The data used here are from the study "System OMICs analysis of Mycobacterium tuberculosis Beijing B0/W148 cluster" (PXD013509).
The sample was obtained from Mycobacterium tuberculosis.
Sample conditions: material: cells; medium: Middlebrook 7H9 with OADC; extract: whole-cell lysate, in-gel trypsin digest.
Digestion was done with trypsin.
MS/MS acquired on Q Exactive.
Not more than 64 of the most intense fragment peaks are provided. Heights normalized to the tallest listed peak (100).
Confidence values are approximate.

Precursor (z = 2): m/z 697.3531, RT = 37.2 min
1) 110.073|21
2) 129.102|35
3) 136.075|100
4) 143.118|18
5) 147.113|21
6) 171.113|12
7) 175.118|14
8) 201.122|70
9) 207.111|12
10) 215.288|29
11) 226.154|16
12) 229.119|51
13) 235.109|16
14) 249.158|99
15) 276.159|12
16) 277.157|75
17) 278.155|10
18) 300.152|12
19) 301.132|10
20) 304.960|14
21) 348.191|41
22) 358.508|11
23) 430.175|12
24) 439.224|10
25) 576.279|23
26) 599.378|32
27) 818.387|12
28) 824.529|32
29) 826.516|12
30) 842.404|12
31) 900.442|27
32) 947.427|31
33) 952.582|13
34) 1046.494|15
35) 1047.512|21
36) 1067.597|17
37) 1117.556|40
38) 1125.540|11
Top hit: LYAVELEHYEK, probability 99%
Mods: none
Theoretical neutral mass: 1392.6925 Da
Precursor mass error: -0.6 ppm
Bonds covered: 6 of 10
Source protein: Proteasome subunit beta (prcB, P9WHT9)
Residues: 115-125
Taxon: Mycobacterium tuberculosis
Labelled peaks: Imm-Y 136.075 | a2 249.158 | b2 277.157 | int(VE-CO) 201.122 | int(VE) 229.119 | b3 348.191 | y9 1117.556 | y1-H2O 129.102 | y4 576.279 | Imm-H 110.073 | y1 147.113 | int(AV-CO) 143.118 | int(YA) 235.109 | int(AV) 171.113 | y2 276.159 | int(EHY) 430.175 | int(HY) 301.132 | y3 439.224